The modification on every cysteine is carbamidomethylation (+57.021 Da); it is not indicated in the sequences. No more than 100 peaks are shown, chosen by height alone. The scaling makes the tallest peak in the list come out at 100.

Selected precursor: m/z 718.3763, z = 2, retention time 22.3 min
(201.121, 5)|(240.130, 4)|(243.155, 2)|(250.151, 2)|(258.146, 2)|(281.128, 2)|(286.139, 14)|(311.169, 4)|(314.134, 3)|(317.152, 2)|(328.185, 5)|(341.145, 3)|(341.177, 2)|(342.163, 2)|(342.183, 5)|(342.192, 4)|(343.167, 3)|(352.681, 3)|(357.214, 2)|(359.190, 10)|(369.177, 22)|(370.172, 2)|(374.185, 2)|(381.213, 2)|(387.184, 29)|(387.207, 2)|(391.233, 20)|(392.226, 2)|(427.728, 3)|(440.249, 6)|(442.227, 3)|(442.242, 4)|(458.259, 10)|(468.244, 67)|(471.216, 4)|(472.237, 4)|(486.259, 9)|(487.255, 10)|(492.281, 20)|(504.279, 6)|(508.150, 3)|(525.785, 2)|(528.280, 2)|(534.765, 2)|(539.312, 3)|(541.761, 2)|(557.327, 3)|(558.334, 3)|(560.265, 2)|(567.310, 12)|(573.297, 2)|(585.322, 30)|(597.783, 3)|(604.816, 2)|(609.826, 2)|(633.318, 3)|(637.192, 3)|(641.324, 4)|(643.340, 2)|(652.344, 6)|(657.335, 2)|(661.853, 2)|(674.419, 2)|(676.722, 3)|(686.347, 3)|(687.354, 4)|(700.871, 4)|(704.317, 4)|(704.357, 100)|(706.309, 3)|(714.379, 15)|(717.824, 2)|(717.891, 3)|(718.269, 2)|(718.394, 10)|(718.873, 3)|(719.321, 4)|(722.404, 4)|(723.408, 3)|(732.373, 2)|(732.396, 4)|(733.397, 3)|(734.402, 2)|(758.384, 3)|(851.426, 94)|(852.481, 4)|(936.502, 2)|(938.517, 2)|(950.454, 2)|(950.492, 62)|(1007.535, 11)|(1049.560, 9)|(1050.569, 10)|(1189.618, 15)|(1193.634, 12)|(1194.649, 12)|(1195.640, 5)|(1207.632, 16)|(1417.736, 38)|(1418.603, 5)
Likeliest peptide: DIGTVVFPDTPFK (0.99)
Formula: C68H102N14O20
Mass error: -1.0 ppm
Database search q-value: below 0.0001
From protein: Cytidylate kinase (cmk, B2UPF4)
Residues: 129-141
Species: Akkermansia muciniphila
Measured neutral mass: 1434.738 Da
Interpreted peaks: [(391.233, "y3"), (492.281, "y4"), (704.357, "y6"), (352.681, "y6^2+"), (851.426, "y7"), (950.492, "y8"), (1049.560, "y9"), (1207.632, "y11"), (286.139, "b3"), (387.184, "b4"), (486.259, "b5"), (585.322, "b6"), (732.396, "b7"), (686.347, "y6-18"), (1189.618, "y11-18"), (652.344, "y12-17^2+"), (369.177, "b4-18"), (468.244, "b5-18"), (567.310, "b6-18"), (714.379, "b7-18"), (201.121, "a2"), (258.146, "a3"), (359.190, "a4"), (458.259, "a5"), (557.327, "a6"), (314.134, "int(PDT)"), (357.214, "int(GTVV)"), (733.397, "b7 isotope"), (734.402, "b7 2nd isotope"), (1050.569, "y9 isotope")]
Further peaks fit a co-eluting peptide: LQSVADVVAYIEK [z=2] - y6 722.404, y8 936.502, y9 1007.535, y11 1193.634

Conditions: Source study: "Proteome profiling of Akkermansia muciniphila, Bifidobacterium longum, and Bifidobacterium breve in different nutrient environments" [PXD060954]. Sample organism: Akkermansia muciniphila ATCC BAA-835. Recorded for this sample: strain: ATCC BAA-835; treatment: monoculture; medium: BHI base medium; material: cell pellet; time: 24 h. The digest was prepared with trypsin. Measurements were performed with timsTOF Pro as the instrument.